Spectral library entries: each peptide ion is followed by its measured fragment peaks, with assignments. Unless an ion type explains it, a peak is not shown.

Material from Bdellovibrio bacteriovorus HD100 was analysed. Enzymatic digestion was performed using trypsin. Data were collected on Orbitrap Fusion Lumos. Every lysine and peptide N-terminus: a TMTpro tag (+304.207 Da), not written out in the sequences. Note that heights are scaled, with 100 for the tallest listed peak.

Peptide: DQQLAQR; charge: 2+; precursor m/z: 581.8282
743.415;100 <y6>
676.358;40 <b3>
175.119;26 <y1>
420.241;23 <b1>
789.442;22 <b4>
860.479;17 <b5>
548.300;12 <b2>
286.151;10 <y2-17>
374.214;9 <y3>
726.388;9 <y6-17>
648.360;7 <a3>
487.298;7 <y4>
573.314;6 <prec-17^2+>
615.357;6 <y5>
761.448;5 <a4>
357.187;5 <y3-17>
303.177;5 <y2>
572.824;3 <prec-18^2+>
470.272;3 <y4-17>
598.329;3 <y5-17>
520.303;2 <a2>
313.187;2 <int(QLA)>
441.244;2 <int(QQLA)>
Confidence in the match: probable, 95%

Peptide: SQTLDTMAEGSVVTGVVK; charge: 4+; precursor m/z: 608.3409
451.320;100 <y1>
550.388;93 <y2>
621.353;58 <b3>
849.463;30 <b5>
706.480;29 <y4>
520.305;28 <b2>
807.525;27 <y5>
734.437;22 <b4>
603.341;21 <b3-18>
950.511;21 <b6>
932.498;16 <b6-18>
649.456;12 <y3>
392.247;10 <b1>
906.596;8 <y6>
1081.552;8 <b7>
305.214;7 <tag ion>
275.698;7 <y2^2+>
201.087;6 <int(AE)>
258.144;6 <int(VTG)>
330.165;6 <int(TLD)>
1152.591;5 <b8>
593.357;4 <a3>
716.428;4 <b4-18>
217.082;4 <int(DT)>
1281.638;3 <b9>
1063.540;3 <b7-18>
1407.677;3 <b11-18>
1005.667;2 <y7>
832.441;2 <b5-17>
Confidence in the match: secure, 99%

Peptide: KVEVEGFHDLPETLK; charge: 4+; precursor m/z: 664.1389
550.642;100 <b9^3+>
891.545;46 <y5>
699.417;45 <b7^2+>
825.459;32 <b9^2+>
451.319;31 <y1>
625.883;30 <b6^2+>
110.071;18 <imm. H>
564.403;16 <y2>
512.300;13 <b8^3+>
597.372;12 <b5^2+>
794.493;11 <y4>
446.276;10 <y5^2+>
253.092;10 <int(HD)>
588.336;8 <b10^3+>
483.317;8 <b3^2+>
227.102;7 <int(PE)>
328.149;6 <int(PET)>
882.002;5 <b10^2+>
437.271;5 <y5-18^2+>
767.946;4 <b8^2+>
776.478;4 <y4-18>
457.182;4 <int(GFHD)>
1004.631;4 <y6>
305.214;3 <tag ion>
310.139;3 <int(PET-18)>
369.261;3 <b1^2+>
1119.659;2 <y7>
366.176;2 <int(HDL)>
1397.825;1 <b7>
Confidence in the match: secure, 99%